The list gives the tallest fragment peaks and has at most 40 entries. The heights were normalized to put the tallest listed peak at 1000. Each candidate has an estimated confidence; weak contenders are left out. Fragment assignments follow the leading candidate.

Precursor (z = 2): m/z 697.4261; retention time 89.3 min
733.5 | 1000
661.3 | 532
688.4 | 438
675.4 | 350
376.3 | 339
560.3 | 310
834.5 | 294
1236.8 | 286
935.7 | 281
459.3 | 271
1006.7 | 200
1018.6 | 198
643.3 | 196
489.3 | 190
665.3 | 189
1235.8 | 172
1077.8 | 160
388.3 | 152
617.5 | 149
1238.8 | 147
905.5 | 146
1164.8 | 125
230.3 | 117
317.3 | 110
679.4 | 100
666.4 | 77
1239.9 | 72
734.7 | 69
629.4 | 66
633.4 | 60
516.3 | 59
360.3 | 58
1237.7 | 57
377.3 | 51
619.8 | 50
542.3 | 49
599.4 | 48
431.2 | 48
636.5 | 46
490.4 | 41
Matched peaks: 376.3 y1, 489.3 y2, 560.3 y3, 834.5 b5, 905.5 b6, 1018.6 b7, 542.3 y3-H2O, 516.3 y7-H2O^2+, 317.3 a1, 377.3 y1 iso1, 490.4 y2 iso1
Hits: {"[+229.1629]-DFTLQALK[+229.1629]": "45%", "[+229.1629]-ETVFQALK[+229.1629]": "15%", "other": "40%"}
Measured neutral mass: 1392.838 Da

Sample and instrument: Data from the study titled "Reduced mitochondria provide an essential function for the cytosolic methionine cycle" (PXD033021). The sample material stems from Paratrimastix pyriformis. Proteolytic enzyme: trypsin. Instrument: Orbitrap Fusion; fragmentation: CID. Fragments were measured at unit resolution, so match them within 0.5 m/z.